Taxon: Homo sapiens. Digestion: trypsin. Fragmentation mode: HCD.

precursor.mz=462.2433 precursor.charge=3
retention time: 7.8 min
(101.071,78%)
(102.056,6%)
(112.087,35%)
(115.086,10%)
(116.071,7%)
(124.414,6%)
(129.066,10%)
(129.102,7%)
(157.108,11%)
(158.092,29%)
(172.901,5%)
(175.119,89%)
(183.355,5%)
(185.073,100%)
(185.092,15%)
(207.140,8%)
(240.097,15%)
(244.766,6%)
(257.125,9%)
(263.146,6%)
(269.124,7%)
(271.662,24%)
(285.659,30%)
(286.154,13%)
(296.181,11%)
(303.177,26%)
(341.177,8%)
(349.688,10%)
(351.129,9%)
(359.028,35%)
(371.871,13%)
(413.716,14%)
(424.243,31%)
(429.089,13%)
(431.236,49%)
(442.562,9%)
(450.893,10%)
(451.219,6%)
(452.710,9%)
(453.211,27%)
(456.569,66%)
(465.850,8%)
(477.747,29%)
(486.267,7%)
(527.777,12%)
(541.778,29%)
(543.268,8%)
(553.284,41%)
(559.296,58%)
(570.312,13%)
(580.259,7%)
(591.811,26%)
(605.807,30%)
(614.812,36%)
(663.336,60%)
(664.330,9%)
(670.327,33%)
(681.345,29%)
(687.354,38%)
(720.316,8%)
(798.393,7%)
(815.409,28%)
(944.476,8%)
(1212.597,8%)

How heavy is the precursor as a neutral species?
First m/z − 1.00728, then × 3: 1383.708 Da.

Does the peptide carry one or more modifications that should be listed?
No, nothing to report.

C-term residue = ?
Arginine, symbol R.

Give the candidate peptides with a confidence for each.
RRQEQQQQQR
Match probability: 99%

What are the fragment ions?
y1 (175.119), Q immonium (101.071), prec-17(3+) (456.569), y4 (559.296), y3 (431.236), b4-17 (553.284), y5 (687.354), y9(2+) (614.812), R-17 immonium (112.087), y5-17 (670.327), b3-17 (424.243), b9(2+) (605.807), b4(2+) (285.659), b5-17 (681.345), y1-17 (158.092), b7(2+) (477.747), b8(2+) (541.778), y6 (815.409), y2 (303.177), b6(2+) (413.716), y2-17 (286.154), b4 (570.312), b2-17 (296.181), b2(2+) (157.108), b5(2+) (349.688), int. QQ (257.125), b5-17(2+) (341.177), y6-17 (798.393), E immonium (102.056)

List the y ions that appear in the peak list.
y1, y2, y3, y4, y5, y6 and y9.

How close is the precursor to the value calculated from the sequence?
The m/z should be 462.2433 in theory, so the error is +0.1 ppm.